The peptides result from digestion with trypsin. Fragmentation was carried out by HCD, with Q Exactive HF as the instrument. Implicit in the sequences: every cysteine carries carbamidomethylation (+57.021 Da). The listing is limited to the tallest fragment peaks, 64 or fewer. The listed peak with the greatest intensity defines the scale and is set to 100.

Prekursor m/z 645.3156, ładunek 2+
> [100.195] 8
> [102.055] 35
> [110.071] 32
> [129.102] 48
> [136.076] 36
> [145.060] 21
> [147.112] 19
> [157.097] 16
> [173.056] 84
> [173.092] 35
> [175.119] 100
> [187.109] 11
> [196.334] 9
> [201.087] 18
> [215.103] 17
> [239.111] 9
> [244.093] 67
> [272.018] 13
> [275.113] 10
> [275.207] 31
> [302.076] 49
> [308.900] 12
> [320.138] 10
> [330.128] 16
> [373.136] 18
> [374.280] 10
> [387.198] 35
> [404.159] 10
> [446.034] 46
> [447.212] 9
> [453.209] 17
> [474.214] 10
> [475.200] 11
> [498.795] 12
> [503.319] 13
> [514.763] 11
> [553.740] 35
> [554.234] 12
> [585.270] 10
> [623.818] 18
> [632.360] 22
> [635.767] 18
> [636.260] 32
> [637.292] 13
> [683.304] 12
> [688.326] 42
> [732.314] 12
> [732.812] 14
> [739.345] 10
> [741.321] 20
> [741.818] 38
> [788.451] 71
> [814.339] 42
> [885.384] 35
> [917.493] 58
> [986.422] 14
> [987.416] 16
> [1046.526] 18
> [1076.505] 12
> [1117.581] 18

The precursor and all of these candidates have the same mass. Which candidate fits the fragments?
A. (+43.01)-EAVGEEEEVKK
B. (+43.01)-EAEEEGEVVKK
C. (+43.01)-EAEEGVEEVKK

It's C: (+43.01)-EAEEGVEEVKK. How many b and y ions match? 9 for A, 10 for B and 12 for C.

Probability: 0.90
Marked peaks:
E immonium: 102.055
y1-H2O: 129.102
a1: 145.060
y1: 147.112
b1: 173.056
b2: 244.093
y2: 275.207
internal AEE: 330.128
b3: 373.136
y3: 374.280
y4: 503.319
y9-H2O^2+: 514.763
y5: 632.360
y7: 788.451
y8: 917.493
y9: 1046.526
y10: 1117.581